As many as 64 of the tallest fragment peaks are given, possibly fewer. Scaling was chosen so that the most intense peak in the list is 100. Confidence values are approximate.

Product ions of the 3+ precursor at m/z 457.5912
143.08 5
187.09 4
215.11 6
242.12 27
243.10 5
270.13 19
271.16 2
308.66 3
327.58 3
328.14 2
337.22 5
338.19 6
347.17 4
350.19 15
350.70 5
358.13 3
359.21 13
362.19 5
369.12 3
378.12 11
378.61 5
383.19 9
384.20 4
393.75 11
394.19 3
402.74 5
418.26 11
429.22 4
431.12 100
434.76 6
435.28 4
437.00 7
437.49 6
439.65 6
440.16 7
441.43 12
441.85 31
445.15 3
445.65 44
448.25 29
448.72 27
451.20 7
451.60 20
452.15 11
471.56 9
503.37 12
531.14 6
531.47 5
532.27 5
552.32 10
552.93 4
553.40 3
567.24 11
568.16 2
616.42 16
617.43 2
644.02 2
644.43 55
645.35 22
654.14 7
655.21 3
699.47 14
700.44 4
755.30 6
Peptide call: (tmtpro)-VVITSDGGYR (0.90)
Mods: a TMTpro tag on the N-terminus; Calculated monoisotopic mass: 1369.7526 Da; Matched intensity: 17%; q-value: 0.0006; Taxon: Streptomyces formicae
Matched peaks:
* 338.19 = y2
* 378.12 = y7++ or y3-NH3
* 393.75 = b5-H2O++
* 434.76 = y8++
* 452.15 = y4
* 503.37 = b2
* 567.24 = y5
* 568.16 = y5 M+1
* 616.42 = b3
* 617.43 = b3 M+1
* 654.14 = y6
* 655.21 = y6 M+1
* 699.47 = b4-H2O
* 700.44 = b4-H2O M+1
* 755.30 = y7

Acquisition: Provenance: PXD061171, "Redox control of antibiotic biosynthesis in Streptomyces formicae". In terms of species, the sample is from Streptomyces formicae. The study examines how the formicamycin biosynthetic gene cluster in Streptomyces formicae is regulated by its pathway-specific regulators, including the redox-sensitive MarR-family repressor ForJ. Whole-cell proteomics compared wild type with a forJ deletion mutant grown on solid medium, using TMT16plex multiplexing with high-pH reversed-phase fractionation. Conditions of this sample: material: whole-cell biomass; medium: SFM agar; time: 5 days growth. The digestion used trypsin. Instrument used: Orbitrap Eclipse. Fragmentation used: CID. Low-resolution MS/MS; allow 0.5 m/z on fragment masses.